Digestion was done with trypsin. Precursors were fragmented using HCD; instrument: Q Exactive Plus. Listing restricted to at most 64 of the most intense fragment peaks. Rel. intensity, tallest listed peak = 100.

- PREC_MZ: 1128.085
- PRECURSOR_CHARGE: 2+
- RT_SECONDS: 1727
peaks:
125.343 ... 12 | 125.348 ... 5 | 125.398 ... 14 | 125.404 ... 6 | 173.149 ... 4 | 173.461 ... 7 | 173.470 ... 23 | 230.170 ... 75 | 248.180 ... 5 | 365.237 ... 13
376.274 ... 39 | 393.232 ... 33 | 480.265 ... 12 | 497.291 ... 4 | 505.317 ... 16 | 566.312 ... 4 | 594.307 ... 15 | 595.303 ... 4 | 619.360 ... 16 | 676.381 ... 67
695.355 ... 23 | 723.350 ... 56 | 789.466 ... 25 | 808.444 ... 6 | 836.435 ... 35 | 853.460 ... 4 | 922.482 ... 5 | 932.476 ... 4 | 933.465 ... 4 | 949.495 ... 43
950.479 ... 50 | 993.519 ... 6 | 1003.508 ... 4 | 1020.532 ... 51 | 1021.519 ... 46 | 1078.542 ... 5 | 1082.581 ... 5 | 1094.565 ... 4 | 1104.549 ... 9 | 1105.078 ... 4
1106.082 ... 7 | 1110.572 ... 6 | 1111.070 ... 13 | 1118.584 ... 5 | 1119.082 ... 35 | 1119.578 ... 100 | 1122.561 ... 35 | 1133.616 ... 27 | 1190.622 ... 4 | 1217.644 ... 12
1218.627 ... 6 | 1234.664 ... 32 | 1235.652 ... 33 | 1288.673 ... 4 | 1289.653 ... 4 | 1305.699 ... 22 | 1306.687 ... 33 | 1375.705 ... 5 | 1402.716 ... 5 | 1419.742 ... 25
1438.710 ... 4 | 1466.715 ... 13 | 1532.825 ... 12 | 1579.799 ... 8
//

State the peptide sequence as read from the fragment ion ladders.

For precursor m/z 1128.085 and charge 2+: neutral mass 2254.155 Da.

y series from the C-terminal end, starting value H2O + H+ (19.018):
y1 376.274: +357.256 = K(+229.16)
y2 505.317: +129.043 = E
y3 619.360: +114.043 = N
y4 676.381: +57.021 = G
y5 789.466: +113.085 = L/I
y6 949.495: +160.029 = C(+57.02)
y7 1020.532: +71.037 = A
y8 1133.616: +113.084 = L/I
y9 1234.664: +101.048 = T
y10 1305.699: +71.035 = A
y11 1419.742: +114.043 = N
y12 1532.825: +113.083 = L/I
The gap from the last y ion to the whole peptide (MH+) is 722.34, which corresponds to an unresolved gap

The b series is read from the N-terminus and starts from a proton (1.007):
b1 393.232: +392.225 = Y with the terminal +229.16
b2 480.265: +87.033 = S
b3 594.307: +114.042 = N
b4 723.350: +129.043 = E
b5 836.435: +113.085 = L/I
b6 950.479: +114.044 = N
b7 1021.519: +71.040 = A
b8 1122.561: +101.042 = T
b9 1235.652: +113.091 = L/I
b10 1306.687: +71.035 = A
b11 1466.715: +160.028 = C(+57.02)
b12 1579.799: +113.084 = L/I

The peptide [TMT6plex]-YSNELNATLAC[Carbamidomethyl]IGNEK[TMT6plex] is the match, with a theoretical mass of 2254.167 Da. The ladders do not distinguish L from I.

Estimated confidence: secure
Fragment assignments: 230.170 intact tag; 365.237 a_1; 376.274 y_1; 393.232 b_1; 480.265 b_2; 505.317 y_2; 566.312 a_3; 594.307 b_3; 619.360 y_3; 676.381 y_4; 695.355 a_4; 723.350 b_4; 789.466 y_5; 808.444 a_5; 836.435 b_5; 922.482 a_6; 949.495 y_6; 950.479 b_6; 993.519 a_7; 1003.508 b_7-H2O; 1020.532 y_7; 1021.519 b_7; 1094.565 a_8; 1104.549 b_8-H2O; 1119.082 precursor-H2O^2; 1119.578 precursor-NH3^2; 1122.561 b_8; 1133.616 y_8; 1217.644 b_9-H2O; 1218.627 b_9-NH3; 1234.664 y_9; 1235.652 b_9; 1288.673 b_10-H2O; 1289.653 b_10-NH3; 1305.699 y_10; 1306.687 b_10; 1402.716 y_11-NH3; 1419.742 y_11; 1438.710 a_11; 1466.715 b_11; 1532.825 y_12; 1579.799 b_12